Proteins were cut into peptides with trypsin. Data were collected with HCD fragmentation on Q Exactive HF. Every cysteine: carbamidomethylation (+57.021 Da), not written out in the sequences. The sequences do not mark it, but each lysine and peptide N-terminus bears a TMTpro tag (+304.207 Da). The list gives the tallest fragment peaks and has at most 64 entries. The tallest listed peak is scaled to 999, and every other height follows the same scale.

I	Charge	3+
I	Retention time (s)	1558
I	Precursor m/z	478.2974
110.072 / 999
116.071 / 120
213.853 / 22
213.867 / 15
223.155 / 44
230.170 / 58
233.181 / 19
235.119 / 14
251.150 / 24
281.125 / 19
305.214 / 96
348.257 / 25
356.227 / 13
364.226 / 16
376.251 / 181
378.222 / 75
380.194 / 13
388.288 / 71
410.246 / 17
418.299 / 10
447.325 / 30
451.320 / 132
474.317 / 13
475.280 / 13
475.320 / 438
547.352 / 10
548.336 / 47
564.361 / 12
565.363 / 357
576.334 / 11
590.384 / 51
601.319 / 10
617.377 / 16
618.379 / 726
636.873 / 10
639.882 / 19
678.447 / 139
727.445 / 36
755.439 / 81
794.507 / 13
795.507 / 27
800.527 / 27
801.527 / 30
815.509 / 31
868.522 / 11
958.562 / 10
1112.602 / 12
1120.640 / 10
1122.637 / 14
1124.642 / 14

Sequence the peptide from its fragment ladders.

With a charge of 3+, the precursor at m/z 478.2974 amounts to 1431.870 Da as a neutral molecule.

y series, read from the C-terminus, beginning at water plus a proton (19.018):
y1 451.320: +432.302 = K(+304.21)
y2 565.363: +114.043 = N
y3 678.447: +113.084 = L/I
y4 815.509: +137.062 = H
y5 958.562: +143.053 = E(+14.02)
Between the last y ion and the whole peptide (MH+): 474.32 = a mass that would fit A + V, or G + L/I, after taking off the terminal +304.21

Take a proton (1.007) as the start and read the b series from the N-terminus:
b1 376.251: +375.244 = A with the terminal +304.21
b2 475.320: +99.069 = V
b3 618.379: +143.059 = E(+14.02)
b4 755.439: +137.060 = H
b5 868.522: +113.083 = L/I
Last b ion to whole peptide (MH+, less water): 546.35 = a mass that would fit K(+304.21) + N

The spectrum matches AVE[Methyl]HINK, whose calculated mass is 1431.869 Da. Telling L from I takes more than these masses.

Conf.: 90%
Peak assignments:
110.072: imm. H
223.155: internal HI-CO
251.150: internal HI
281.125: internal E[Methyl]H
305.214: tag ion
348.257: a1
376.251: b1
378.222: b4 2+
380.194: internal VE[Methyl]H
447.325: a2
451.320: y1
475.320: b2
547.352: y2-H2O
548.336: y2-NH3
565.363: y2
590.384: a3
618.379: b3
678.447: y3
727.445: a4
755.439: b4
815.509: y4
868.522: b5
958.562: y5